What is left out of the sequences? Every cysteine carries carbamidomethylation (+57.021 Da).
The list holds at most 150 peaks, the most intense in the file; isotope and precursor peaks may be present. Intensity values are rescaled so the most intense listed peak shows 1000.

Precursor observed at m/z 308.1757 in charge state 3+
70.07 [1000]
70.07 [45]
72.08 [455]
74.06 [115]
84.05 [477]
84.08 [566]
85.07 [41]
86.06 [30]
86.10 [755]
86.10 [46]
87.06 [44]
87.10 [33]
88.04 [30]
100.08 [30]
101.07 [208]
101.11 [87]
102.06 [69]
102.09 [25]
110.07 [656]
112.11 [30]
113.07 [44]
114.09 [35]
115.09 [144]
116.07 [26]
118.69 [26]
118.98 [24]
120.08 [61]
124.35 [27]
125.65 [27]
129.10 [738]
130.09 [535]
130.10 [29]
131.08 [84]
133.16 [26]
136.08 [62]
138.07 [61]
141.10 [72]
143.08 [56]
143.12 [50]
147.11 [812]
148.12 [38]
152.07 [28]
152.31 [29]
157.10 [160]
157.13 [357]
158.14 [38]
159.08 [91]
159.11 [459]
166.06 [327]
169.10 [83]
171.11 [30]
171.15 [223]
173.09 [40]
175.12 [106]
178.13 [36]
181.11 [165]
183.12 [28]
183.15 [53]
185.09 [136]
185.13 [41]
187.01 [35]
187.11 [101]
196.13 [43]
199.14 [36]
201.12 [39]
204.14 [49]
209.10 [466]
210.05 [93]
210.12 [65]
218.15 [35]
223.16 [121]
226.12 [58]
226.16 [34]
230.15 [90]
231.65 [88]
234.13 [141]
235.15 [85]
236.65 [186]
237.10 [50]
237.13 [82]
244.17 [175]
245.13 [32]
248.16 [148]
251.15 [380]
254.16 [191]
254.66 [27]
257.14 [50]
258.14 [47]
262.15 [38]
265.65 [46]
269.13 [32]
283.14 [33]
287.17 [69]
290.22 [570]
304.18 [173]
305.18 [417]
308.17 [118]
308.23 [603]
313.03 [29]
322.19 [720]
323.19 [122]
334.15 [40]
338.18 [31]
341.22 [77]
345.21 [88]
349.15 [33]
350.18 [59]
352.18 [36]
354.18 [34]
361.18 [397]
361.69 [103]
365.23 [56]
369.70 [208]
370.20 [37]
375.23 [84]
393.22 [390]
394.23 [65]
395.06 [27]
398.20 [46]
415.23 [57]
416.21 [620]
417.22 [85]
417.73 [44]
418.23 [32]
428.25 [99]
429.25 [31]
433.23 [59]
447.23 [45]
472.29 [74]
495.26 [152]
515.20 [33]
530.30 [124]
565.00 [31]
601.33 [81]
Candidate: AIHAPQGTK (99%)
PTMs: none
Elemental formula: C40H67N13O12
Precursor error: +2.2 ppm
Bond coverage: 6 of 8
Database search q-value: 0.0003
Protein match: Pyruvate carboxylase 1 (pyc-1, O17732)
Residues: 1155-1163
Assigned peaks: 70.07 P immonium, 74.06 y1++, 84.05 Q-NH3 immonium, 84.08 K-NH3 immonium, 86.10 L/I immonium, 87.10 L/I immonium iso1, 101.07 Q immonium, 101.11 K immonium, 110.07 H immonium, 116.07 y2-NH3++, 129.10 y1-H2O+, 130.09 y1-NH3+, 130.10 y1-H2O+ iso1, 131.08 internal GT-CO, 141.10 internal AP-CO, 147.11 y1+, 148.12 y1+ iso1, 157.13 a2+, 158.14 a2+ iso1, 159.08 internal GT, 169.10 internal AP, 181.11 internal HA-CO, 185.13 b2+, 209.10 internal HA, 223.16 internal IH-CO, 226.12 internal PQ, 230.15 y2-H2O+, 248.16 y2+, 251.15 internal IH, 257.14 y5-NH3++, 265.65 y5++, 283.14 internal PQG, 287.17 y3-H2O+, 304.18 b3-H2O+, 305.18 y3+, 322.19 b3+, 323.19 b3+ iso1, 338.18 b7++, 354.18 internal APQG, 361.18 y7-NH3++, 361.69 y7-NH3++ iso1, 365.23 a4+, 369.70 y7++, 393.22 b4+, 394.23 b4+ iso1, 415.23 y4-H2O+, 416.21 y4-NH3+, 417.22 y4-NH3+ iso1, 417.73 y8-NH3++, 418.23 y8-NH3++ iso1, 530.30 y5+, 601.33 y6+

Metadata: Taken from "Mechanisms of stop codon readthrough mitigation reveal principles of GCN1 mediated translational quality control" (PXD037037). Species in the dataset: Caenorhabditis elegans and Homo sapiens. Digestion: trypsin. Measured on Q Exactive HF (HCD).